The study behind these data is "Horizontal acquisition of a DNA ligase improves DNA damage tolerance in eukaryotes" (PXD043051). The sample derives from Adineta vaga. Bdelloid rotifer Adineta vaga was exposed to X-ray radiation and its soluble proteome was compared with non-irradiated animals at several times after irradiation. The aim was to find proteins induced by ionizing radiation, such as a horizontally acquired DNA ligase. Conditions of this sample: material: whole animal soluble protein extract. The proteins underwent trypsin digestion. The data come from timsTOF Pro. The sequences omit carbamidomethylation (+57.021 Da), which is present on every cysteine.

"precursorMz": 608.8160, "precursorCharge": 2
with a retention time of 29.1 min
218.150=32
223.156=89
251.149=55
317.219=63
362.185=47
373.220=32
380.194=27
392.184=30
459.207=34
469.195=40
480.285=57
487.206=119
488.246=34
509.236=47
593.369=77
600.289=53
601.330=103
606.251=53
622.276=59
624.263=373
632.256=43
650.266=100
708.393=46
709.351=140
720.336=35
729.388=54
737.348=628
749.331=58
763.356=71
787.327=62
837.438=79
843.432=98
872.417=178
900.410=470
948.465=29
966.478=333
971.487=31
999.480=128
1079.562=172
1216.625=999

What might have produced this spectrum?
HIEEDLYVAK
Confidence: 0.99

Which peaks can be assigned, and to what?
{"218.150": "y2+", "223.156": "a2+", "251.149": "b2+", "317.219": "y3+", "362.185": "b3-H2O+", "380.194": "b3+", "392.184": "int. DLY", "480.285": "y4+", "487.206": "int. IEED", "509.236": "b4+", "593.369": "y5+", "606.251": "b5-H2O+", "624.263": "b5+", "708.393": "y6+", "709.351": "a6+", "737.348": "b6+", "837.438": "y7+", "872.417": "a7+", "900.410": "b7+", "948.465": "y8-H2O+", "966.478": "y8+", "971.487": "a8+", "999.480": "b8+", "1079.562": "y9+", "1216.625": "precursor+"}

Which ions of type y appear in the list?
y2, y3, y4, y5, y6, y7, y8 and y9.

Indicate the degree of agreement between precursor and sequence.
The computed m/z is 608.8141; the error is therefore +3.2 ppm.